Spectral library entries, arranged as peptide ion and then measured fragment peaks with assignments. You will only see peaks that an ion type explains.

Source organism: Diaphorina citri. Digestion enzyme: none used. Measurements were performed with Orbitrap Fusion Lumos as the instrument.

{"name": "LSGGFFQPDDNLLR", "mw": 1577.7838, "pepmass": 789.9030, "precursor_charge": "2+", "mz": [842.439,120.081,1117.569,970.500,258.145,953.478,201.123,630.359,349.153,515.331], "h": [1.00,0.33,0.29,0.19,0.16,0.12,0.12,0.11,0.09,0.09], "label": ["y7","imm F","y9","y8","b3","y8-NH3","b2","y5","internal SGGF","y4"]}
Chance of being right: 0.99